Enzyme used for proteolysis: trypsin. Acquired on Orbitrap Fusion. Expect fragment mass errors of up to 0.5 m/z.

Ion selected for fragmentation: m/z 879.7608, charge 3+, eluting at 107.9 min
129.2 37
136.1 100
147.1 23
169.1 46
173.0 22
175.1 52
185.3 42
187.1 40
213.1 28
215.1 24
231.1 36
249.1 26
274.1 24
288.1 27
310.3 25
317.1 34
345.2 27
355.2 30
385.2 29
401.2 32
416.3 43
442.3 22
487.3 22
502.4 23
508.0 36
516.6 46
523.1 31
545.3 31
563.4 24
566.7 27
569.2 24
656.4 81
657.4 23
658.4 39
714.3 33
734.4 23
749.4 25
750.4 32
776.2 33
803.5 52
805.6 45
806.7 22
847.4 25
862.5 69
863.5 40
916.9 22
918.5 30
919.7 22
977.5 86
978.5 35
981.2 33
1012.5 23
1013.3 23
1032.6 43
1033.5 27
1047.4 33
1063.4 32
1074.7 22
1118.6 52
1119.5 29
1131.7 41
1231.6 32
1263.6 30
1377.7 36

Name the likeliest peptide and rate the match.
1. TEYEVGNPASVLDGDIDGFLEAGIR: firm, 99%

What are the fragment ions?
y1 = 175.1 | y2 = 288.1 | y3 = 345.2 | y3++ = 173.0 | y4 = 416.3 | y5 = 545.3 | y6 = 658.4 | y7 = 805.6 | y8 = 862.5 | y9 = 977.5 | y13 = 1377.7 | b2 = 231.1 | b4 = 523.1 | b18++ = 916.9 | b20++ = 1047.4 | b2-H2O = 213.1 | Imm-Y = 136.1 | y7 M+1 = 806.7 | y8 M+1 = 863.5 | y9 M+1 = 978.5

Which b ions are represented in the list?
b2, b4, b18 and b20.

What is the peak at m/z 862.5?
The annotation at m/z 862.5 is y8, which stands for the last 8 residues (GFLEAGIR), charge 1+.

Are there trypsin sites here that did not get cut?
No missed sites.